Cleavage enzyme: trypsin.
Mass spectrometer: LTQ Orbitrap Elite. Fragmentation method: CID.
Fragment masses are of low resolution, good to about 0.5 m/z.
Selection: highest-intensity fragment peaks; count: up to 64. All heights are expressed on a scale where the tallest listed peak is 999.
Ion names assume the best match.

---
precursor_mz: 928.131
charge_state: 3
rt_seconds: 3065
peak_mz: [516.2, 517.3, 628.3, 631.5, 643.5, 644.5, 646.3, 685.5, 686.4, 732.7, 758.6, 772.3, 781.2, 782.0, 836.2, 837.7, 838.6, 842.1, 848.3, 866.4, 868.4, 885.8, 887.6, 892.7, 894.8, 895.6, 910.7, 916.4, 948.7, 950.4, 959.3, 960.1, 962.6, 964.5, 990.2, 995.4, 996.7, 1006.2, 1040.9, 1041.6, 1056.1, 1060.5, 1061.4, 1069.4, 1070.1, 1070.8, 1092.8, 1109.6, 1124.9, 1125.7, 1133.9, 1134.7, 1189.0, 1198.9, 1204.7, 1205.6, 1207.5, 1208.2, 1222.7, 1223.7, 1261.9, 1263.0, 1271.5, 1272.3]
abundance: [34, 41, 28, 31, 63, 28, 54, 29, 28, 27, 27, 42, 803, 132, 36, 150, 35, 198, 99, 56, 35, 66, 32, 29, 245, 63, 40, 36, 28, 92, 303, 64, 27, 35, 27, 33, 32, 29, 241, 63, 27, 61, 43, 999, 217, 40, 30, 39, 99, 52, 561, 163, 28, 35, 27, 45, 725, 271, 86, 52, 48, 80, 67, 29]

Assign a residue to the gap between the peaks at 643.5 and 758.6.
The gap amounts to 115.1; the matching residue is aspartate (D) at residue mass 115.0.

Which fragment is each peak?
643.5 is y5, 758.6 is y6, 887.6 is y7, 781.2 is y13++, 837.7 is y14++, 894.8 is y15++, 959.3 is y16++, 1040.9 is y17++, 1069.4 is y18++, 1133.9 is y19++, 1207.5 is y20++, 517.3 is b5, 646.3 is b6, 866.4 is b8, 995.4 is b9, 1109.6 is b10, 1222.7 is b11, 628.3 is b6-H2O, 842.1 is y21-H2O+++ or y21-NH3+++, 950.4 is y16-H2O++ or y16-NH3++, 1124.9 is y19-H2O++ or y19-NH3++, 644.5 is y5 isotope, 1223.7 is b11 isotope

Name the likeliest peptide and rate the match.
AGLQFEGYENLPSDFNLEDLKNIR [very strong]

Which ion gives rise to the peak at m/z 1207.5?
m/z 1207.5 represents y20++, namely the last 20 residues (FEGYENLPSDFNLEDLKNIR), charge 2+.